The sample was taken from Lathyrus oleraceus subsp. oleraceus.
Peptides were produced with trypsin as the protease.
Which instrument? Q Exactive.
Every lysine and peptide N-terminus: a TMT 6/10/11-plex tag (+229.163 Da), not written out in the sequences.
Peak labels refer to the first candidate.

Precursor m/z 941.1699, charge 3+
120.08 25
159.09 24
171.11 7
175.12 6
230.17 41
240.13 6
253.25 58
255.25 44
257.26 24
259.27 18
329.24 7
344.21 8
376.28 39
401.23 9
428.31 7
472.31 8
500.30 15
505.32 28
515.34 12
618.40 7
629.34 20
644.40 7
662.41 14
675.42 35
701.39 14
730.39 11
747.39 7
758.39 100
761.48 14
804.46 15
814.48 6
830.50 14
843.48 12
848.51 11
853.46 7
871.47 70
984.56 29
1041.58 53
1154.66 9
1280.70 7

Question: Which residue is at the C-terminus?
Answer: Lysine [K].

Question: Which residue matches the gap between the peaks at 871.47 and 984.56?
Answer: The gap equals 113.09 and corresponds to leucine or isoleucine (L/I), which has a residue mass of 113.08.

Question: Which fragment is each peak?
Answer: y1 +K 376.28 | y2 +E 505.32 | y3 +L 618.40 | y4 +G 675.42 | y5 +E 804.46 | b1 +N 344.21 | b2 +G 401.23 | b3 +V 500.30 | b4 +E 629.34 | b5 +E 758.39 | b6 +I 871.47 | b7 +L 984.56 | b8 +G 1041.58 | b9 +L 1154.66 | b6-H2O 853.46 | b11-H2O 1280.70 | a3 472.31 | a5 730.39 | a6 843.48 | int(LG) 171.11 | Imm-F 120.08 | intact tag 230.17

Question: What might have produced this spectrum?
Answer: NGVEEILGLGSLSDFEQEGLEK
Match confidence: 99%

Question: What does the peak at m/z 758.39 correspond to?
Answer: The ion at m/z 758.39 is b5, corresponding to the first 5 residues (NGVEE), charge 1+.

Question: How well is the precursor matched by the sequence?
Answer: That is an error of +2.8 ppm, since the calculated m/z is 941.1672.

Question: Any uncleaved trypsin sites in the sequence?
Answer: Zero missed sites.

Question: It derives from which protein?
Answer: Malate dehydrogenase (KIW84_044187, A0A9D5AQ33, Pisum sativum), residues 340 to 361.